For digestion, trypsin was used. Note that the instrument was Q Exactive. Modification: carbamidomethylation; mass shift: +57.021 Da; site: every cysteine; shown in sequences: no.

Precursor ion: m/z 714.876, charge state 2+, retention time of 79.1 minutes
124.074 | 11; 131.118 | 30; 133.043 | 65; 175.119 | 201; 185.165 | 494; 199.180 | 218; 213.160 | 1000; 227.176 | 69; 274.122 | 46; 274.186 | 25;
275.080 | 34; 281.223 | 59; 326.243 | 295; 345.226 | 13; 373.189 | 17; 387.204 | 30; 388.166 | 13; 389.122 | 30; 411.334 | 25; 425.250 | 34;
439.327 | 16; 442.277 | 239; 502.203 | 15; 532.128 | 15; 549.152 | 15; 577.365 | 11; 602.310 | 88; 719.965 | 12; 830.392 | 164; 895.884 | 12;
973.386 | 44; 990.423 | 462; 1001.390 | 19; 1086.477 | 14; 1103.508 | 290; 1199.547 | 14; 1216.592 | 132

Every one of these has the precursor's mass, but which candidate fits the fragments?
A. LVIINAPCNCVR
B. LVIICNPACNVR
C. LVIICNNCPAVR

Option C. The number of matched b and y ions is 8 for A, 9 for B and 12 for C.

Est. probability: 99%
Interpreted peaks:
m/z 133.043: Imm-C(cam)
m/z 175.119: y1
m/z 185.165: a2
m/z 199.180: int II-28
m/z 213.160: b2
m/z 227.176: int II
m/z 274.122: int IC
m/z 274.186: y2
m/z 275.080: int CN
m/z 326.243: b3
m/z 345.226: y3
m/z 387.204: int IIC
m/z 388.166: int ICN
m/z 389.122: int CNN
m/z 411.334: a4
m/z 425.250: y4-17
m/z 439.327: b4
m/z 442.277: y4
m/z 502.203: int ICNN
m/z 549.152: int CNNC
m/z 602.310: y5
m/z 830.392: y7
m/z 990.423: y8
m/z 1086.477: y9-17
m/z 1103.508: y9
m/z 1216.592: y10